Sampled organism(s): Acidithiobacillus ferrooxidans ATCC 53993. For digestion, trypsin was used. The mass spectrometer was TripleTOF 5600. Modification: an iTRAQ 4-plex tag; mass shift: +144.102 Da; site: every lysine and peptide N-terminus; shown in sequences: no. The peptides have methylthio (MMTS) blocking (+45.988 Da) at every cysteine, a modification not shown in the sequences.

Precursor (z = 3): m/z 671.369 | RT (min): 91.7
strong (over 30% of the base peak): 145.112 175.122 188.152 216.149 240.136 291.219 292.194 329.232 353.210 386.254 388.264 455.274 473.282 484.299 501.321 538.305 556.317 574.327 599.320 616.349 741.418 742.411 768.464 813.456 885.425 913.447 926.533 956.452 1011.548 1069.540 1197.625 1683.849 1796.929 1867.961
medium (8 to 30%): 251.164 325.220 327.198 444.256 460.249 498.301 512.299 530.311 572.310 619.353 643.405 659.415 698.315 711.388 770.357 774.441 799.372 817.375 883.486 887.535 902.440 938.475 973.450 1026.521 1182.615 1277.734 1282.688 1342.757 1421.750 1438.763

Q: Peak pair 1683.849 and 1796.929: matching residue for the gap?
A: The residue matching the gap of 113.080 is leucine or isoleucine (L/I), residue mass 113.084.

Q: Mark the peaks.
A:
mz,ion
175.122,y1+
501.321,y4+
251.164,y4++
616.349,y5+
902.440,y8+
1438.763,y14+
1683.849,y17+
1796.929,y18+
216.149,b1+
329.232,b2+
386.254,b3+
473.282,b4+
574.327,b5+
742.411,b7+
813.456,b8+
926.533,b9+
484.299,y4-NH3+
599.320,y5-NH3+
885.425,y8-NH3+
956.452,y9-NH3+
1069.540,y10-NH3+
1182.615,y11-NH3+
1421.750,y14-NH3+
711.388,y14-NH3++
455.274,b4-H2O+
556.317,b5-H2O+
188.152,a1+

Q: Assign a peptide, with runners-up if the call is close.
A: AIGSTPAALIAGNDDLGRR
Est. probability: 99%